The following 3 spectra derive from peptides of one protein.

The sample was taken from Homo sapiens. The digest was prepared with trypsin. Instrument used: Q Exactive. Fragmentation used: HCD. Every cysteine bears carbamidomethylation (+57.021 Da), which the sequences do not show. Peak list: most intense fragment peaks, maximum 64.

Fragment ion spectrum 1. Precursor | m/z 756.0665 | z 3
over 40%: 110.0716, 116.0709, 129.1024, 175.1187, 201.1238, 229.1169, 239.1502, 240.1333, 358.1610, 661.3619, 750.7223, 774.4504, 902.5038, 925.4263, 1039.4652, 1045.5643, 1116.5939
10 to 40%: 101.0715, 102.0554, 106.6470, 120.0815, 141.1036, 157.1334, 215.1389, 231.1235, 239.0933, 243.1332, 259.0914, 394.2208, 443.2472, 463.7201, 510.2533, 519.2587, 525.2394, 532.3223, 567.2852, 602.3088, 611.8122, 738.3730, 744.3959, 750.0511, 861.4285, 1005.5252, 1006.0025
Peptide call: QKHSQAVEELAE[+14.0157]QLEQTKR 0.90
Identified fragments:
ion	m/z
a1	101.0715
Imm-E	102.0554
Imm-H	110.0716
y1	175.1187
int(VE-CO)	201.1238
int(EL-CO)	215.1389
int(VE)	229.1169
b2-H2O	239.1502
b2-NH3	240.1333
int(EL)	243.1332
int(EE)	259.0914
int(VEE)	358.1610
b3	394.2208
y7-NH3++	443.2472
b9-H2O++	510.2533
b9++	519.2587
y4	532.3223
b10-NH3++	567.2852
b11-H2O++	602.3088
y5	661.3619
b13-NH3++	738.3730
y12++	744.3959
precursor-H2O+++	750.0511
y6	774.4504
y7	902.5038
y17++	1005.5252
y8	1045.5643
y9	1116.5939

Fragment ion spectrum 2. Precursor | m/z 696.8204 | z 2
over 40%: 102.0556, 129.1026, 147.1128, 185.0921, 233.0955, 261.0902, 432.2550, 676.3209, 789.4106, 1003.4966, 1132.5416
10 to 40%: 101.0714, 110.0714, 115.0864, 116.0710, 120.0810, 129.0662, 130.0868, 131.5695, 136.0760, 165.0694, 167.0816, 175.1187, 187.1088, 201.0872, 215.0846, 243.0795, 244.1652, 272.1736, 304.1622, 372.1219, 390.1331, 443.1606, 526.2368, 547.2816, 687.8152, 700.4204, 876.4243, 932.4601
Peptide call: EMEAE[+14.0157]LEDERK 0.90
Identified fragments:
ion	m/z
a1	102.0556
y1-H2O	129.1026
y1-NH3	130.0868
y1	147.1128
int(EA)	201.0872
a2	233.0955
b2-H2O	243.0795
b2	261.0902
b3-H2O	372.1219
b3	390.1331
y3	432.2550
b4-H2O	443.1606
y4	547.2816
y5	676.3209
precursor-H2O++	687.8152
y6	789.4106
y7	932.4601
y8	1003.4966
y9	1132.5416

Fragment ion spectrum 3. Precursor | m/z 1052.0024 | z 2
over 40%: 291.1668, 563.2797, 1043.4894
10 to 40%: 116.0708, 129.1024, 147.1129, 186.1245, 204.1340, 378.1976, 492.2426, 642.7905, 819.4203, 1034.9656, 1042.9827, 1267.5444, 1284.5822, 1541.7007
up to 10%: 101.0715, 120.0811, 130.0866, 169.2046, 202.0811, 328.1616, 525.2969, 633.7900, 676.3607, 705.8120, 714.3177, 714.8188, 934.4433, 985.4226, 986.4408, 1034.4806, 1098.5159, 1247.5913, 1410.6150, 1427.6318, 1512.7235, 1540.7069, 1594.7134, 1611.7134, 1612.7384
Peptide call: QAQQERDELADE[+14.0157]IANSSGK 0.90
Identified fragments:
ion	m/z
a1	101.0715
y1-H2O	129.1024
y1-NH3	130.0866
y1	147.1129
y2-H2O	186.1245
int(NS)	202.0811
y2	204.1340
y3	291.1668
b3	328.1616
y4	378.1976
y5	492.2426
y6	563.2797
b11-H2O++	633.7900
b11++	642.7905
y7	676.3607
b12-NH3++	705.8120
b12++	714.3177
b12++ isotope	714.8188
y8	819.4203
y9	934.4433
b8	985.4226
precursor-H2O++	1042.9827
precursor-NH3++	1043.4894
b9	1098.5159
y12	1247.5913
b11-NH3	1267.5444
b11	1284.5822
b12-NH3	1410.6150
b12	1427.6318
a13	1512.7235
b13	1540.7069
b13 isotope	1541.7007
b14-NH3	1594.7134

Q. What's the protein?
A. Myosin-9 (MYH9, P35579).